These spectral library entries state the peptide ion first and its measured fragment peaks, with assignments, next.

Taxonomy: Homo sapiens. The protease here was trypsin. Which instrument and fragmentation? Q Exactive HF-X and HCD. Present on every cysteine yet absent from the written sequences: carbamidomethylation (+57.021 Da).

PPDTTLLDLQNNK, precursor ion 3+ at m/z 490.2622
625.319|9999 = b6;731.370|8871 = y6
351.701|7865;512.235|5644 = b5
702.386|5273;486.235|5234 = y4-NH3
160.044|5107;245.130|5004
462.725|4777;136.076|4436
853.427|4421 = b8;249.160|4401
201.124|4270;375.199|4248 = y3
616.339|3967 = y5;597.323|3923 = a6
494.225|3908 = b5-H2O;734.434|3796
503.256|3571 = y4;120.081|3549
129.103|3401 = y1-H2O;416.249|3374
229.119|3318;359.204|3305
607.311|3278 = b6-H2O;217.134|2934
485.251|2800;411.186|2766 = b4
212.678|2693;175.119|2517
301.318|2378;605.338|2241
471.801|2179;310.139|2158 = b3
461.728|2137;620.399|1959
261.156|1850 = y2;581.296|1842
363.788|1811;468.206|1809
1087.120|1805;458.272|1721
844.452|1683 = y7;619.397|1629
507.314|1616;212.102|1597
217.064|1572;831.477|1568
277.154|1493;450.199|1492
381.802|1446;506.309|1389
228.135|1376;1091.928|1359
147.114|1293 = y1;226.119|1290
393.176|1263 = b4-H2O;1017.532|1252
733.433|1204;183.114|1196
476.218|1188;498.711|1183
344.197|1158;444.228|1155
Estimated probability: 0.99

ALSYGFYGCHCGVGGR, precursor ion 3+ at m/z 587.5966
157.134|9999 = a2;663.779|4834 = y12 2+
185.129|3706 = b2;223.108|3571 = internal SY-CO
136.076|3296 = immonium Y;561.735|2910 = y10 2+
959.395|2759 = y9;120.081|2259 = immonium F
605.286|2148 = y6;480.202|2020 = y9 2+
788.825|1953 = y14 2+;289.163|1866 = y3
308.125|1638 = internal SYG;635.266|1605 = y11 2+
745.310|1442 = y13 2+;445.253|1402 = y5
742.343|1400 = y7;251.103|1384 = internal SY
219.149|1134;1122.458|1098 = y10
371.675|949 = y7 2+;272.163|920 = b3
902.372|914 = y8;301.303|865
927.406|776;254.150|659 = b3-H2O
177.102|651 = internal GF-CO;368.162|635 = internal YGF
451.689|566 = y8 2+;427.197|551
205.098|529 = internal GF;175.119|507 = y1
221.092|494 = internal YG;247.144|441
1327.546|433;290.114|422 = internal SYG-H2O
110.072|402 = immonium H;1326.555|395 = y12
668.308|394;201.124|389 = internal LS
323.139|375;283.145|363 = internal FY-CO
455.193|346 = internal SYGF;388.234|345 = y4
796.364|341;232.141|330 = y2
157.149|321;926.391|316
793.812|284;389.219|274
157.119|263;158.092|250 = y1-NH3
295.146|230;667.308|219
178.086|215;298.099|212 = internal CH
311.140|210 = internal FY;173.130|200 = internal LS-CO
568.650|199;559.660|198
317.128|193 = internal CGV;665.271|193
552.729|192;553.222|192 = y10-NH3 2+
Estimated probability: 0.99